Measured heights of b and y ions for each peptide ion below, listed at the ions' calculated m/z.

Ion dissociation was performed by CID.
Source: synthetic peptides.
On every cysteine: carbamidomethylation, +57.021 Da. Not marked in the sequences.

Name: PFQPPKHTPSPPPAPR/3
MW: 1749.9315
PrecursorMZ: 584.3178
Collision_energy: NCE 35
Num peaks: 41
172.108 1 y_3 2+
175.119 2 y_1
220.634 2 y_4 2+
245.128 13 b_2
269.161 7 y_5 2+
272.172 3 y_2
317.687 43 y_6 2+
343.209 3 y_3
348.197 1 b_6 2+
361.203 2 y_7 2+
373.187 31 b_3
409.730 25 y_8 2+
416.727 1 b_7 2+
440.262 11 y_4
460.253 9 y_9 2+
467.251 21 b_8 2+
470.240 9 b_4
537.314 11 y_5
559.293 20 b_10 2+
567.293 20 b_5
592.830 2 y_11 2+
607.819 2 b_11 2+
634.367 16 y_6
641.357 5 y_12 2+
656.346 12 b_12 2+
689.883 100 y_13 2+
695.388 5 b_6
704.872 2 b_13 2+
721.399 5 y_7
740.391 5 b_14 2+
753.912 7 y_14 2+
788.917 15 b_15 2+
818.452 30 y_8
827.447 12 y_15 2+
832.446 5 b_7
919.500 3 y_9
933.494 34 b_8
1030.547 1 b_9
1056.558 1 y_10
1117.579 4 b_10
1281.706 1 y_12

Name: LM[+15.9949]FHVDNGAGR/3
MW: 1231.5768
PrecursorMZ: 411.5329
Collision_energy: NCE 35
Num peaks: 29
152.092 1 y_3 2+
175.119 2 y_1
232.140 14 y_2
237.625 2 y_5 2+
261.127 17 b_2
273.131 4 b_4 2+
295.138 1 y_6 2+
303.178 11 y_3
322.665 9 b_5 2+
344.672 9 y_7 2+
360.199 23 y_4
380.178 26 b_6 2+
413.202 1 y_8 2+
437.200 12 b_7 2+
465.711 13 b_8 2+
474.242 27 y_5
486.736 70 y_9 2+
501.229 2 b_9 2+
529.740 2 b_10 2+
545.254 23 b_4
560.254 100 y_10 2+
589.269 22 y_6
644.323 2 b_5
688.337 11 y_7
759.349 3 b_6
825.396 1 y_8
873.392 1 b_7
930.414 1 b_8
972.465 1 y_9

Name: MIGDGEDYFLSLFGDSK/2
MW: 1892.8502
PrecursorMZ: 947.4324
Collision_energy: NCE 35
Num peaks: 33
302.153 1 b_3
349.172 3 y_3
406.193 25 y_4
417.180 8 b_4
474.202 6 b_5
507.269 1 y_9 2+
553.262 40 y_5
603.244 13 b_6
646.314 1 y_11 2+
666.346 28 y_6
718.271 18 b_7
739.346 3 y_13 2+
753.378 100 y_7
796.859 7 y_14 2+
825.370 57 y_15 2+
866.462 62 y_8
881.335 44 b_8
881.912 18 y_16 2+
1013.530 77 y_9
1028.403 21 b_9
1141.487 25 b_10
1176.594 35 y_10
1228.519 13 b_11
1291.620 43 y_11
1341.603 14 b_12
1420.663 8 y_12
1477.685 34 y_13
1488.672 16 b_13
1545.693 3 b_14
1592.712 9 y_14
1649.733 43 y_15
1660.720 14 b_15
1747.752 5 b_16